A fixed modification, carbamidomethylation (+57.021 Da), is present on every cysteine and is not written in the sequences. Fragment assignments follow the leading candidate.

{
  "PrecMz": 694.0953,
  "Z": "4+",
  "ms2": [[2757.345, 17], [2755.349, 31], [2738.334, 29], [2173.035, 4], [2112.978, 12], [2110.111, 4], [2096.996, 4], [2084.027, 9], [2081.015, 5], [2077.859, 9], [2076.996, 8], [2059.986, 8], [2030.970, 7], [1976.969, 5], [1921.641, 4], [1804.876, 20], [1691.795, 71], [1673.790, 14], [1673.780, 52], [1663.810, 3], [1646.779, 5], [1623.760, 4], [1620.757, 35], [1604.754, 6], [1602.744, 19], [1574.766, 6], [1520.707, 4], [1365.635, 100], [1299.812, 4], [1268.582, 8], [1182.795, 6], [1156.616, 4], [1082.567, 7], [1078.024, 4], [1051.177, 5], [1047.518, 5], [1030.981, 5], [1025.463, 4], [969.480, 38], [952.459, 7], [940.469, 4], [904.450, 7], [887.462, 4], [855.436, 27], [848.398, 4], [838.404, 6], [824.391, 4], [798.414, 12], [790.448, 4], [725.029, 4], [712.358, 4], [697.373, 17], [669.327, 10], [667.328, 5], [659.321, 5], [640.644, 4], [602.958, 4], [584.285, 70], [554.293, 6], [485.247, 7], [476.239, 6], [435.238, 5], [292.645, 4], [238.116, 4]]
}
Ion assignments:
y5	584.285
y5 2+	292.645
y6 +L	697.373
y7 +T	798.414
y8 +G	855.436
y9 +N	969.480
y9 2+	485.247
y10 +I	1082.567
b8	1025.463
b12	1365.635
b15 +PGT	1620.757
b16 +A	1691.795
b17 +I	1804.876
b19 3+ +NG	659.321
b20 +T	2076.996
y9-NH3	952.459
y9-H2O 2+	476.239
b15-H2O	1602.744
b16-H2O	1673.790
b20-NH3	2059.986
b21-NH3	2173.035
int(PLSH)	435.238
int(PGTAIN)	554.293
First choice: LHM[+15.9949]AQHYQSGPVPGTAINGTLPLSHM (90%)
PTMs: oxidation on M3; Precursor error: +1.6 ppm; Cleavages seen: 9 of 25; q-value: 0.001; Source protein: SRY (sex determining region Y)-box 2 (Sox2, Q60I23); Protein's organism: Mus musculus; Order taken from the database: L1-Q8, S9-V12, P13-T15, P22-M26

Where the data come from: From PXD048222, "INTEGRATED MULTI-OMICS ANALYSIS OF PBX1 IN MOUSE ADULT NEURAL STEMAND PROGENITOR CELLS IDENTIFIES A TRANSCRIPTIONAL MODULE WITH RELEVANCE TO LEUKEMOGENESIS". The sample derives from Mus musculus. Cleaved with trypsin. The instrument in this experiment was timsTOF Pro 2. Fragments with a clear isotope pattern were recalculated as singly charged ions.